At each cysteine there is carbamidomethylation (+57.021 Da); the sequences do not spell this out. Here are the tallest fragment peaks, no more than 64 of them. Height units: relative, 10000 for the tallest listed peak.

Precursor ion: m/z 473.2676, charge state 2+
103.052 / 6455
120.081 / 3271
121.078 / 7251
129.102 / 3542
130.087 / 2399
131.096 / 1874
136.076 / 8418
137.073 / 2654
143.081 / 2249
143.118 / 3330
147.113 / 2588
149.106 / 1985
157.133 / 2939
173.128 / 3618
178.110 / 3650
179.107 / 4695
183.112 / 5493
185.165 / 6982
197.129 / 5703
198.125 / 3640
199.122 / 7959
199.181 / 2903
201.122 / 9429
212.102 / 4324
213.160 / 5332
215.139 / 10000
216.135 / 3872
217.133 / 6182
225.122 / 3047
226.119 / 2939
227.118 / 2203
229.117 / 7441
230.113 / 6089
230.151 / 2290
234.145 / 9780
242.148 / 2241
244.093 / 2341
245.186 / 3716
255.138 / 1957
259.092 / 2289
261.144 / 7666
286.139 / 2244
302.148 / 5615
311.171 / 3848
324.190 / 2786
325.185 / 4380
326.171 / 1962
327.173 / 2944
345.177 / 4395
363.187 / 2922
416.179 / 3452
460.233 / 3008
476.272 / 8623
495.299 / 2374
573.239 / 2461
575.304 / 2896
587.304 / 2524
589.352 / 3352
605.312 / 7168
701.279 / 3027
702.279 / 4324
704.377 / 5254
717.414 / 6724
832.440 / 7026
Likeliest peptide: LDGAILESK (near certain, 99%)
Mods: none
Precursor error: +2.9 ppm
Protein match: Uncharacterized protein (LOC112291871, A0A2K1JID4)
Location: 447-455
Organism: Physcomitrium patens
Stretches of unproven order: none
Fragment ions: 129.102 y1-H2O+; 130.087 y1-NH3+; 147.113 y1+; 201.122 a2+; 216.135 y2-H2O+; 229.117 b2+; 234.145 y2+; 242.148 int. GAI; 244.093 int. DGA; 286.139 b3+; 345.177 y3-H2O+; 363.187 y3+; 476.272 y4+; 589.352 y5+; 717.414 y7+; 832.440 y8+

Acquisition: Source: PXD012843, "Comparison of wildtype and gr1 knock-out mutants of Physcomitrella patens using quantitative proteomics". Sample source (organism): Physcomitrium patens. Experimental condition: material: protonema; treatment: low light; mixed genotypes: wild type background (plastid roGFP2 sensor line) and gr1 knockout. For digestion, trypsin was used. Setup: Q Exactive, HCD.